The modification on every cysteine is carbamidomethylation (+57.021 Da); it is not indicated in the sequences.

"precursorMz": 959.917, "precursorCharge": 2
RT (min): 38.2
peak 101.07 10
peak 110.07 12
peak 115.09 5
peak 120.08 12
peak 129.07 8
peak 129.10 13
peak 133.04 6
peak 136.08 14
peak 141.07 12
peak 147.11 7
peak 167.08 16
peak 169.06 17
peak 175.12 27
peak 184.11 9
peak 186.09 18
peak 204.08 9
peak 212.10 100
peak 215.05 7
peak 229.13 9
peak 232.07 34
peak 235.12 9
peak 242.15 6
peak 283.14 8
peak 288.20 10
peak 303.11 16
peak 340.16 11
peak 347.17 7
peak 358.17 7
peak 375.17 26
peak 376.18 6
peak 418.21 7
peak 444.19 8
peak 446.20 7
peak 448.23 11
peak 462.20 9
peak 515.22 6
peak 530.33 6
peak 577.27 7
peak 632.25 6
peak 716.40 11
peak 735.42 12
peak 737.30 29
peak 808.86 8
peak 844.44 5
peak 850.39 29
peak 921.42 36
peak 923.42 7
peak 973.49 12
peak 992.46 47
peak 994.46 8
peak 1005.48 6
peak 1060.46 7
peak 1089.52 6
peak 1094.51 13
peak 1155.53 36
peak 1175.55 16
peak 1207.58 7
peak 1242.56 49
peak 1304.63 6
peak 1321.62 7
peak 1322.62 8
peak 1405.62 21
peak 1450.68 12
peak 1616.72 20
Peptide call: ACAPNYSYAALCECLR
Estimated probability: 0.99
Monoisotopic mass: 1917.8172 Da | Share of listed intensity explained: 61% | Cleavages seen: 13 of 15 | Protein match: NudC domain-containing protein 1 (NUDCD1, Q96RS6) | Organism: Homo sapiens | Order taken from the database: A1-C2, P4-N5
Ion assignments: 212.10 [internal PN] | 1242.56 [y10] | 992.46 [y8] | 1155.53 [y9] | 921.42 [y7] | 232.07 [b2] | 850.39 [y6] | 737.30 [y5] | 175.12 [y1] | 375.17 [internal PNY] | 1405.62 [y11] | 1616.72 [y13] | 303.11 [b3] | 136.08 [Y immonium] | 448.23 [y3] | 288.20 [y2] | 184.11 [internal PN-CO] | 462.20 [internal PNYS] | 204.08 [a2] | 808.86 [y13^2+] | 283.14 [internal APN] | 577.27 [y4] | 446.20 [internal APNY] | 133.04 [C(cam) immonium]

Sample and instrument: Sample organism: Homo sapiens. Fragmentation = HCD.